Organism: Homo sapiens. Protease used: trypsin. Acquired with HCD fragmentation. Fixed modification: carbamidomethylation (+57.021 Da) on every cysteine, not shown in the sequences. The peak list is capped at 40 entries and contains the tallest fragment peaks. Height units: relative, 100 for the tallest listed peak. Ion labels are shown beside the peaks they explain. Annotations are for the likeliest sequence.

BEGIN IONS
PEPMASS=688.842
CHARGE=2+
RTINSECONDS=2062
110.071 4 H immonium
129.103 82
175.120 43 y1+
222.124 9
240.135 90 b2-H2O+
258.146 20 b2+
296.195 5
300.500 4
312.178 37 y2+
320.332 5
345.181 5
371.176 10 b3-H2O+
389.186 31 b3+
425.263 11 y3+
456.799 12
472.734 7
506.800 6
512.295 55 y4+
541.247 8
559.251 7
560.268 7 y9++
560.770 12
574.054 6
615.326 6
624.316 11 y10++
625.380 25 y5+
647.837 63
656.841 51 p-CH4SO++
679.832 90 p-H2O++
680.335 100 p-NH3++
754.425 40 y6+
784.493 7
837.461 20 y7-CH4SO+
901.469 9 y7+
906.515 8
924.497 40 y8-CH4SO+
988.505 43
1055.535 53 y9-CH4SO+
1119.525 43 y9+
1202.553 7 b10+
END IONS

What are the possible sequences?
EKMSM(+15.99)EISIHR
ID confidence: 0.99

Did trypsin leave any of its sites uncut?
Cleavage did not occur after K2; the total is 1.

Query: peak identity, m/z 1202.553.
mz=1202.553; ion=b10+; description=the first 10 residues (EKMSMEISIH), charge 1+